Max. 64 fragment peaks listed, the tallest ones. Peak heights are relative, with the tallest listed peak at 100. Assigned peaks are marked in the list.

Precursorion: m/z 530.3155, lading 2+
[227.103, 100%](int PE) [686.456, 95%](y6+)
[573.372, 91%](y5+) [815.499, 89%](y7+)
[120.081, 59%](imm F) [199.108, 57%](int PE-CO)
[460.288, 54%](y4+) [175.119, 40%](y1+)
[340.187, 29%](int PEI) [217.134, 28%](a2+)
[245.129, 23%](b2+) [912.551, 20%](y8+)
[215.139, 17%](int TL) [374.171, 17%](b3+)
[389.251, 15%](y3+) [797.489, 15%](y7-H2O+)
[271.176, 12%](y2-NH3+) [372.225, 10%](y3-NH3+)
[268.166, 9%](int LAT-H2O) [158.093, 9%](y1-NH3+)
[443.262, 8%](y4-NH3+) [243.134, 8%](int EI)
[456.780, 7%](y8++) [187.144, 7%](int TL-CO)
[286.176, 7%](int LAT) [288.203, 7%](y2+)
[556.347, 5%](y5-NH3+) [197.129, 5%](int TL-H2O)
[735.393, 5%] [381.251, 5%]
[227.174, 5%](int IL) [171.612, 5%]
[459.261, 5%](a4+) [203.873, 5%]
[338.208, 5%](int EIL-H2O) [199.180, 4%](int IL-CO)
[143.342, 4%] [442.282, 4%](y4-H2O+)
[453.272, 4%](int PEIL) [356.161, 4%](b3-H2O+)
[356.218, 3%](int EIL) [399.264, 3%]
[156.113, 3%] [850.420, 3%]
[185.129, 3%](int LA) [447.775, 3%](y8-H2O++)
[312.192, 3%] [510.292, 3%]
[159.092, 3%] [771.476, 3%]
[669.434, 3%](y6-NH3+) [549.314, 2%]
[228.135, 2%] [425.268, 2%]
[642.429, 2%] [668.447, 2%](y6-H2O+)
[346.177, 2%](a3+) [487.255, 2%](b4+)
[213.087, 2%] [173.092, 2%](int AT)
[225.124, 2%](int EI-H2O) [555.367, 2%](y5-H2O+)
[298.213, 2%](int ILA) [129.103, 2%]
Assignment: FPEILATLR - very strong, 99%
Elemental formula: C50H82N12O13
Mass error: +3.8 ppm
Backbone bonds with an ion: 8 of 8
Source protein: Protein HIRA (HIRA, P54198)
Residues: 163-171
Protein's organism: Homo sapiens
Measured neutral mass: 1058.616 Da

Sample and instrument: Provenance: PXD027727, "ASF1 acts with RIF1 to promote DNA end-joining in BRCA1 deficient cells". The sample was prepared from Homo sapiens. Proteins were cut into peptides with trypsin. Instrument used: Q Exactive HF. Fragmentation used: HCD.